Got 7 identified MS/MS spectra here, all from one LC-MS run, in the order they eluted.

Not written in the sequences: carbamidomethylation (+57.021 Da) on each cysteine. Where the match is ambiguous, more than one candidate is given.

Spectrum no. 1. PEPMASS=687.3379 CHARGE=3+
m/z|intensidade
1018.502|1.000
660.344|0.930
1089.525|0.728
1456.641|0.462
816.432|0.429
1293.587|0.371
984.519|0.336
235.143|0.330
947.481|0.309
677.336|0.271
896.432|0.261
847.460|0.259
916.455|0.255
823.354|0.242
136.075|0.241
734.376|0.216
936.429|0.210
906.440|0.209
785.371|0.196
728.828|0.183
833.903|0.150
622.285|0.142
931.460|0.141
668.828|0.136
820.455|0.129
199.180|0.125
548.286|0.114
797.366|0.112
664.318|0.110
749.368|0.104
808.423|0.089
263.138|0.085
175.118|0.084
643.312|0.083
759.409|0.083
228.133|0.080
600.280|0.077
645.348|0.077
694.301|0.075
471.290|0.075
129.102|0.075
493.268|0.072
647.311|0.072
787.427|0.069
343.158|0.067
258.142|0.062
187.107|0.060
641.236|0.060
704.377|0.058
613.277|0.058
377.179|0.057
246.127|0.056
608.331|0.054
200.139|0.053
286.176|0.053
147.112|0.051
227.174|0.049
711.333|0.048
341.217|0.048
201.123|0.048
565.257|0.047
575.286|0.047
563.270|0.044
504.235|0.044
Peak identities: 147.112 (y(1)), 565.257 (y(5)), 694.301 (y(6)), 823.354 (y(7)), 936.429 (y(8)), 1293.587 (y(11)), 1456.641 (y(12)), 728.828 (y(12)^2), 785.371 (y(13)^2), 263.138 (b(2)), 377.179 (b(3)), 129.102 (y(1)-18), 258.142 (y(2)-18), 235.143 (a(2)), 341.217 (internal NLI), 136.075 (imm(Y))
Proposed sequence: YVNLIYNDKLEESAMEK via the M+1 peak (prob. 0.98)
Mods: none
Elemental formula: C91H143N21O31S
Explained intensity: 25%
Bond coverage: 10 of 16
Protein: glutathione transferase (PPAR00522_LOCUS13798, A0A7S0V6R1)

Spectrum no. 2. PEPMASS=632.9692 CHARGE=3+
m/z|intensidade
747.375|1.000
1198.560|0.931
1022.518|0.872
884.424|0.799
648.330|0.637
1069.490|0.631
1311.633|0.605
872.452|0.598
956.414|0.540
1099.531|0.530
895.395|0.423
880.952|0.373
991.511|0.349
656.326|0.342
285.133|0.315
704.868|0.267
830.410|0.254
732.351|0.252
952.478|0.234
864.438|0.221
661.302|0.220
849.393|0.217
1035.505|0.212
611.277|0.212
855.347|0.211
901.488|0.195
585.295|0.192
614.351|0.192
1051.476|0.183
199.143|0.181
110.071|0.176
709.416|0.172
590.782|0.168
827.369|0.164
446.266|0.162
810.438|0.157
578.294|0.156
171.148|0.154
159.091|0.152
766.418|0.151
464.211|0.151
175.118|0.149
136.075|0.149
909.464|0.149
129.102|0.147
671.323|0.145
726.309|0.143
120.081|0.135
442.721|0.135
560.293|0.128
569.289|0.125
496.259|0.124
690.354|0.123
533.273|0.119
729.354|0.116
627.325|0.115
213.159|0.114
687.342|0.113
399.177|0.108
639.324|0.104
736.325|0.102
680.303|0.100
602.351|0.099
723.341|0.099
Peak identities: 175.118 (y(1)), 446.266 (y(4)), 747.375 (y(6)), 884.424 (y(7)), 442.721 (y(7)^2), 1198.560 (y(10)), 1311.633 (y(11)), 656.326 (y(11)^2), 285.133 (b(2)), 399.177 (b(3)), 827.369 (b(6)), 614.351 (y(5)-18), 729.354 (y(6)-18), 590.782 (y(10)-18^2), 110.071 (imm(H)), 120.081 (imm(F)), 159.091 (imm(W))
Proposed sequence: FHNWLENAHDWAISR via the M+1 peak (prob. 0.99)
Mods: none
Elemental formula: C87H118N26O23
Explained intensity: 34%
Bond coverage: 9 of 14

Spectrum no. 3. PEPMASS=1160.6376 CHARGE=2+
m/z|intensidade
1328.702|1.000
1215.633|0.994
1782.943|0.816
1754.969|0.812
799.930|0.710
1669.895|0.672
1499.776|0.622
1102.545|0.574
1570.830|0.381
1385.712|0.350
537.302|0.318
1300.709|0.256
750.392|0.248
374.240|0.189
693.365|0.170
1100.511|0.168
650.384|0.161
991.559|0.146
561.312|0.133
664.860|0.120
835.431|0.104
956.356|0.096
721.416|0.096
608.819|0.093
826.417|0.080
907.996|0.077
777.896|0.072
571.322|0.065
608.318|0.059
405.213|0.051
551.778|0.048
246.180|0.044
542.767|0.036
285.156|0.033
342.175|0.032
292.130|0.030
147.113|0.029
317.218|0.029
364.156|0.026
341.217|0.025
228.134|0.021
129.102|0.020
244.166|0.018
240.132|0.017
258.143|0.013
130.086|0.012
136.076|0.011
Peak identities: 147.113 (y(1)), 246.180 (y(2)), 317.218 (y(3)), 374.240 (y(4)), 537.302 (y(5)), 650.384 (y(6)), 721.416 (y(7)), 991.559 (y(10)), 258.143 (b(3)), 405.213 (b(4)), 561.312 (b(5)), 1102.545 (b(10)), 1215.633 (b(11)), 608.318 (b(11)^2), 1328.702 (b(12)), 664.860 (b(12)^2), 693.365 (b(13)^2), 1499.776 (b(14)), 750.392 (b(14)^2), 799.930 (b(15)^2), 1669.895 (b(16)), 1782.943 (b(17)), 129.102 (y(1)-18), 130.086 (y(1)-17), 240.132 (b(3)-18), 1754.969 (a(17)), 228.134 (internal GAV), 285.156 (internal IGN), 292.130 (internal YGA), 342.175 (internal GNVA), 136.076 (imm(Y)), 608.819 (b(11)^2 M+1)
Proposed sequence: VSAFRPEESVIIGNVALYGAVK via the M+1 peak (prob. 0.99)
Mods: none
Elemental formula: C106H171N27O31
Explained intensity: 82%
Bond coverage: 15 of 21

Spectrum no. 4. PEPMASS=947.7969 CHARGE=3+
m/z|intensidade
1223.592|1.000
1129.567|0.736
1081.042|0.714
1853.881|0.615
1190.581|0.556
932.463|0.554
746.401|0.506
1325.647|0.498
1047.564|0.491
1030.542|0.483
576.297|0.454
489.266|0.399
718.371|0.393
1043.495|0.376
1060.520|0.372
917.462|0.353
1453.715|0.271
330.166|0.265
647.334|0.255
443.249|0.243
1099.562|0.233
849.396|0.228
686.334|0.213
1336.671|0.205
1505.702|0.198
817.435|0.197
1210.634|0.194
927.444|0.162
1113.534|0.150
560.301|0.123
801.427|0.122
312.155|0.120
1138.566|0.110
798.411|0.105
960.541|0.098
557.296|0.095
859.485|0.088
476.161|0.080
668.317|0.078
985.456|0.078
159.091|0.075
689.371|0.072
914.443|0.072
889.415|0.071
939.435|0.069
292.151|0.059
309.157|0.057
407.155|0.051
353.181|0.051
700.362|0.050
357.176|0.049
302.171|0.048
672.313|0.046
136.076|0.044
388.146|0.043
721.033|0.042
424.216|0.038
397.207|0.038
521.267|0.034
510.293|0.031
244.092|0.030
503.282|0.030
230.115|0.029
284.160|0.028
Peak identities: 503.282 (y(4)), 560.301 (y(5)), 647.334 (y(6)), 718.371 (y(7)), 817.435 (y(8)), 932.463 (y(9)), 1060.520 (y(10)), 1223.592 (y(11)), 1336.671 (y(12)), 230.115 (b(3)), 521.267 (b(5)), 917.462 (b(9)), 1030.542 (b(10)), 1190.581 (b(11)), 1505.702 (b(13)), 700.362 (y(7)-18), 914.443 (y(9)-18), 1043.495 (y(10)-17), 244.092 (internal QD), 357.176 (internal NEI), 388.146 (internal SGNE), 397.207 (internal PALD), 407.155 (internal YQD), 476.161 (internal CWE), 510.293 (internal PALDI), 136.076 (imm(Y)), 159.091 (imm(W))
Proposed sequence: SAAYKPALDICWEIYQDVASGNEIK (prob. 0.99)
Mods: only the fixed ones
Elemental formula: C127H193N31O41S
Precursor mass error: -0.1 ppm
Explained intensity: 42%
Bond coverage: 14 of 24
Protein: Acetohydroxy-acid reductoisomerase (PPAR00522_LOCUS1196, A0A7S0UNF4)

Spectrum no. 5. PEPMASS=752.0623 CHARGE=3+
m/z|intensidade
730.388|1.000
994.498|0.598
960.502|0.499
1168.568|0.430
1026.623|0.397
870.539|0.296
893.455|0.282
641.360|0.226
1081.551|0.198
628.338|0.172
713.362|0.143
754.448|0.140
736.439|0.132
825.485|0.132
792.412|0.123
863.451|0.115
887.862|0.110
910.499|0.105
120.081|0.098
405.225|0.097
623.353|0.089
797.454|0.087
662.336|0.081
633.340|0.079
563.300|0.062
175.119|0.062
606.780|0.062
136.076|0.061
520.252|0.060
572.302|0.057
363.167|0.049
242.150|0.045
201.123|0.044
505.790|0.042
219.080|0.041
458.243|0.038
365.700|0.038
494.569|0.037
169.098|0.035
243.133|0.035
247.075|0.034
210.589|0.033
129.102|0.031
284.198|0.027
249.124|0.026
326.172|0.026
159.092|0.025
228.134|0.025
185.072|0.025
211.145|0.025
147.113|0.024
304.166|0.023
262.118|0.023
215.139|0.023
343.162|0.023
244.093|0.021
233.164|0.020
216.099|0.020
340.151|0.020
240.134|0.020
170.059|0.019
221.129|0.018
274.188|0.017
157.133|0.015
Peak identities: 175.119 (y(1)), 274.188 (y(2)), 405.225 (y(3)), 520.252 (y(4)), 633.340 (y(5)), 730.388 (y(6)), 365.700 (y(6)^2), 893.455 (y(7)), 994.498 (y(8)), 1081.551 (y(9)), 1168.568 (y(10)), 641.360 (b(8)), 754.448 (b(9)), 713.362 (y(6)-17), 623.353 (b(8)-18), 736.439 (b(9)-18), 211.145 (internal PL), 216.099 (internal GTG), 219.080 (internal AM[Oxidation]), 242.150 (internal GAI), 247.075 (internal DM), 284.198 (internal GII), 326.172 (internal PLD), 136.076 (imm(Y))
Proposed sequence: LGTGAIAGIIAM[Oxidation]SSTYPLDMVR via the M+1 peak (prob. 0.98)
Mods: oxidation on M12
Elemental formula: C98H165N25O31S2
Explained intensity: 56%
Bond coverage: 12 of 21
Protein: Mitochondrial carrier protein (PPAR00522_LOCUS17416, A0A7S0YN92)

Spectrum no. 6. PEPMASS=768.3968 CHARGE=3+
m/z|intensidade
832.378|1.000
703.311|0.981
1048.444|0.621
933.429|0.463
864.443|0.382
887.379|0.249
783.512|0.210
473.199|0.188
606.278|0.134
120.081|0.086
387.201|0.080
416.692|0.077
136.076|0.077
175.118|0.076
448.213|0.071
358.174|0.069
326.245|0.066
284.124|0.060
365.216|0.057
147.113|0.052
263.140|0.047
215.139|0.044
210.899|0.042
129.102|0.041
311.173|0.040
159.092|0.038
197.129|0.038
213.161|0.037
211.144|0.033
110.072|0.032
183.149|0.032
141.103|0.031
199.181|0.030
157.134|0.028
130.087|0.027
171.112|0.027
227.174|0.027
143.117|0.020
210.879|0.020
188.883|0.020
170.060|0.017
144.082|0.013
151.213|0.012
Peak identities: 175.118 (y(1)), 448.213 (y(4)), 606.278 (y(6)), 832.378 (y(8)), 416.692 (y(8)^2), 933.429 (y(9)), 1048.444 (y(10)), 703.311 (y(13)^2), 387.201 (b(3)), 199.181 (internal LL-28), 213.161 (internal LV), 227.174 (internal LL), 284.124 (internal PEG), 326.245 (internal LLV), 358.174 (internal PPY), 473.199 (internal PPYD), 136.076 (imm(Y)), 159.092 (imm(W))
Proposed sequence: LSWLLVLAPPYDTPEGTSADR via the M+2 peak (prob. 0.90)
Mods: none
Elemental formula: C105H161N25O33
Explained intensity: 72%
Bond coverage: 8 of 20
Protein: PCI domain-containing protein (PPAR00522_LOCUS5619, A0A7S0UQS6)

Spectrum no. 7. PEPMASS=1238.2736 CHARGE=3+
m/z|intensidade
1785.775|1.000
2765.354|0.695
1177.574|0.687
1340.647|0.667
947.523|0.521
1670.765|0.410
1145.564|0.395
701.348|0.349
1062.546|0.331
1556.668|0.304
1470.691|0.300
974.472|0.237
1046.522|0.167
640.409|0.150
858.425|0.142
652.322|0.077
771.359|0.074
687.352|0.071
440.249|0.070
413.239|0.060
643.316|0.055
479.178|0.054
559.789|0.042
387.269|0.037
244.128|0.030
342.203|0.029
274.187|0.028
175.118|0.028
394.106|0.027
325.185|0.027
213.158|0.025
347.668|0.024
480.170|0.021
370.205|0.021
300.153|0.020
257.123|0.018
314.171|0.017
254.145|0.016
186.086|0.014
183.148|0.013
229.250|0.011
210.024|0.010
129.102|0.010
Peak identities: 175.118 (y(1)), 274.187 (y(2)), 387.269 (y(3)), 640.409 (y(6)), 947.523 (y(9)), 1062.546 (y(10)), 1177.574 (y(11)), 1340.647 (y(12)), 1670.765 (y(15)), 1785.775 (y(16)), 244.128 (b(2)), 440.249 (b(4)), 1046.522 (b(9)), 1145.564 (b(10)), 701.348 (b(13)^2), 1556.668 (b(29)-17^2), 186.086 (internal AN), 213.158 (internal VL), 257.123 (internal ANA), 300.153 (internal EAV), 314.171 (internal IAE), 342.203 (internal EVL), 370.205 (internal ANAI), 413.239 (internal IAEV), 479.178 (internal DYEA)
Proposed sequence: KDPVKDYEAVANAIAEVLDNSEYDDGSYGPVLVR via the M+1 peak (prob. 0.85)
Mods: none
Elemental formula: C163H251N41O58
Explained intensity: 75%
Bond coverage: 15 of 33
Protein: Cytochrome c peroxidase, mitochondrial (PPAR00522_LOCUS15961, A0A7S0V7B4)

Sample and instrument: The sample originates from Polytomella sp. SAG 198.80. Experimental condition: strain: SAG 198.80; material: cells; medium: HBP medium with butyrate (1 gC/L); time: exponential growth phase. Protein cleavage by trypsin. The instrument was Q Exactive HF.